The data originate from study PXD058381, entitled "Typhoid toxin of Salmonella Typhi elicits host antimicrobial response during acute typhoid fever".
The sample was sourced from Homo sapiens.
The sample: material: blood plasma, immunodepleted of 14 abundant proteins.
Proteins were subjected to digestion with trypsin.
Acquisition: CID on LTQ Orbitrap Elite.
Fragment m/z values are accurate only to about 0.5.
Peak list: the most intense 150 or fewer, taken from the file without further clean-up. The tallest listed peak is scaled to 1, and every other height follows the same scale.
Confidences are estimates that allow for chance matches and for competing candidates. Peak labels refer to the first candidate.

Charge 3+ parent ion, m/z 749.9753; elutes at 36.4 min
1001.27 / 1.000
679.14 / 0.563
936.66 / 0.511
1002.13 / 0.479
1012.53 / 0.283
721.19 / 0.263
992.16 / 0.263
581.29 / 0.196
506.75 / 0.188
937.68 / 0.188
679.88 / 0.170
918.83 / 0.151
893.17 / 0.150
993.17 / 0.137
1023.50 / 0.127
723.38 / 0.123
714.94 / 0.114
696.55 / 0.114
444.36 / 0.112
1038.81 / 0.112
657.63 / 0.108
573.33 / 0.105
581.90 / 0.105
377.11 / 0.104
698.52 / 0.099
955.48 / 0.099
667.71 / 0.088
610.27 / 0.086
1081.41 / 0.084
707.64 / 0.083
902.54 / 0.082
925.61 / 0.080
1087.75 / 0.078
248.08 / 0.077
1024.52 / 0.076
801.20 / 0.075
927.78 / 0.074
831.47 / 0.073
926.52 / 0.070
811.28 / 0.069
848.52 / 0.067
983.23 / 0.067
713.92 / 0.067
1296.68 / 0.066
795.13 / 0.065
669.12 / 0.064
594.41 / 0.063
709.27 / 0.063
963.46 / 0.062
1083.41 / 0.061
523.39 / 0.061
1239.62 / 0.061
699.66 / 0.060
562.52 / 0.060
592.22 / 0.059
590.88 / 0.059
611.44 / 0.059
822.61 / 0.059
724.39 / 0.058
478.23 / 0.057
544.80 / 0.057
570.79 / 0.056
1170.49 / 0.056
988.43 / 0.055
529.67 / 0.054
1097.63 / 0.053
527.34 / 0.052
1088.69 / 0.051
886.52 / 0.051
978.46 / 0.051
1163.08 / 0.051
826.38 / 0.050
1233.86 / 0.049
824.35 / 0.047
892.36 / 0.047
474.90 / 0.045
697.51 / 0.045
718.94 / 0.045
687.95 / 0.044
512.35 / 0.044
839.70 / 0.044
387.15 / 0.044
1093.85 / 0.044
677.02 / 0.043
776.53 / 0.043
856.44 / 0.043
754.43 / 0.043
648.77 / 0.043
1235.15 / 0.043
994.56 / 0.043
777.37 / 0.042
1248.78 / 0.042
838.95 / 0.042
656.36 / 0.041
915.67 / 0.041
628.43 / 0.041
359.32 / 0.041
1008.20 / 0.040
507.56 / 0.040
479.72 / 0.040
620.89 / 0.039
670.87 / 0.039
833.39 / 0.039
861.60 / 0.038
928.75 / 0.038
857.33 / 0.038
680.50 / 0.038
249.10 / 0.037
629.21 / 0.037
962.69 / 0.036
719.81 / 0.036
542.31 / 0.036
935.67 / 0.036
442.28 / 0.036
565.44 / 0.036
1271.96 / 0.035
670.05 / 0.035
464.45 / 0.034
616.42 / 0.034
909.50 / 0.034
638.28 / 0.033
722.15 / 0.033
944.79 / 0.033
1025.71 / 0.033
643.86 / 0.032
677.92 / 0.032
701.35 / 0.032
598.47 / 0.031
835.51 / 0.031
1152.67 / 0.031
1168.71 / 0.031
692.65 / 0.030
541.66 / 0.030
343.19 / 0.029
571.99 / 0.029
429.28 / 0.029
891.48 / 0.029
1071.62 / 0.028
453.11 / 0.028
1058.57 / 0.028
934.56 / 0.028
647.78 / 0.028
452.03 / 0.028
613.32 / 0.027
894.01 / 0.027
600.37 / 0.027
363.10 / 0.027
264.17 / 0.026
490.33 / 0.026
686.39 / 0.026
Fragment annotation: b3 377.11, y18+++ 667.71, y12++ 679.14, y19+++ 721.19, b8 892.36, y16++ 893.17, y17++ 936.66, b18-H2O++ or y18-H2O++ 992.16, y18++ or b18++ 1001.27, y9 1023.50, y9 M+1 1024.52, y19++ 1081.41
ID: SC(cam)ESN(-nh3)SPFPVHPGTAEC(cam)C(cam)TK
Estimated probability: 50%
Not ruled out: none in contention
Measured neutral mass: 2246.904 Da